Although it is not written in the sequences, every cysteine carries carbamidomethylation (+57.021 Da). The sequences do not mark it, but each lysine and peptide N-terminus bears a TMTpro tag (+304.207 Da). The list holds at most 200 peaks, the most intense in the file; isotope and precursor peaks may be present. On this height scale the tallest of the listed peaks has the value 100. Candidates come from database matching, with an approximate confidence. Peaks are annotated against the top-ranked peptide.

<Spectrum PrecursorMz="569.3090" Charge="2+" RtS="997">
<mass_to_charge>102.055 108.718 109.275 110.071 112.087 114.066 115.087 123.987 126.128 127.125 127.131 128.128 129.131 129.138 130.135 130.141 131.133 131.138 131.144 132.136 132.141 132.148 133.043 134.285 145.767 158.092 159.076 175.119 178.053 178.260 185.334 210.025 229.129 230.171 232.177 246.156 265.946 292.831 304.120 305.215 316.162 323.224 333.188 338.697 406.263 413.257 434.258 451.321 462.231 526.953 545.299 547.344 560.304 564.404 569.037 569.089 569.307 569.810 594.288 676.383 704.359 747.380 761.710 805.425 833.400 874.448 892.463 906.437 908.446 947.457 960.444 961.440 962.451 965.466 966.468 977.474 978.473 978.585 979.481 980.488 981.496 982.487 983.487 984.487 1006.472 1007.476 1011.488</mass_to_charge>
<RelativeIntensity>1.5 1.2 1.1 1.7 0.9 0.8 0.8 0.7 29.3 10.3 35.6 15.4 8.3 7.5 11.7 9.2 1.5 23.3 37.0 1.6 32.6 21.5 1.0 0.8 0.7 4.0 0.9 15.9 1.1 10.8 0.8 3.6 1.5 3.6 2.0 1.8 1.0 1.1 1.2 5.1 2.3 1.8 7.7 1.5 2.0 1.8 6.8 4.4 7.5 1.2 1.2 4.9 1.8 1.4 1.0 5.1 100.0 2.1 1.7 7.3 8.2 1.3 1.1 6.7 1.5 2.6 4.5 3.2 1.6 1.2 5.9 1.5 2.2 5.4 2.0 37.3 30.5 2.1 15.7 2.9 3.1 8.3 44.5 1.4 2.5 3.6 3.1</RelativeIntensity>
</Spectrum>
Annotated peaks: 175.119 y1, 246.156 y2, 333.188 y3, 462.231 y4, 704.359 y6, 434.258 b1, 547.344 b2, 676.383 b3, 805.425 b4, 892.463 b5, 158.092 y1-NH3, 229.129 y2-NH3, 316.162 y3-NH3, 874.448 b5-H2O, 406.263 a1, 560.304 p-H2O^2+, 569.307 p^2+, 102.055 immonium E, 112.087 immonium R-NH3, 305.215 cleaved tag, 126.128 reporter ion, 127.125 reporter ion, 127.131 reporter ion, 128.128 reporter ion, 129.131 reporter ion, 129.138 reporter ion, 130.135 reporter ion, 130.141 reporter ion, 131.133 reporter ion, 131.138 reporter ion, 131.144 reporter ion, 132.136 reporter ion, 132.141 reporter ion, 132.148 reporter ion, 569.810 p^2+ isotope
Shortlist:
  EIEESAR 99%
Molecular formula: C41[13C]7H81N11[15N]2O18; Calculated mass: 1136.5998 Da; Error: +3.2 ppm; Intensity explained: 65%; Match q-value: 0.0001; Protein match: Titin (Ttn, A2ASS6); Organism: Mus musculus; Measured neutral mass: 1136.603 Da; Order not shown by the fragments: none

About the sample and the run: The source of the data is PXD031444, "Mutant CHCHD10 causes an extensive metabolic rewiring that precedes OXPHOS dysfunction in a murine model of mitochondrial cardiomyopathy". The sample under study is from Mus musculus. Experimental condition: material: heart. Peptides were produced with trypsin as the protease. Setup: Orbitrap Fusion Lumos, HCD.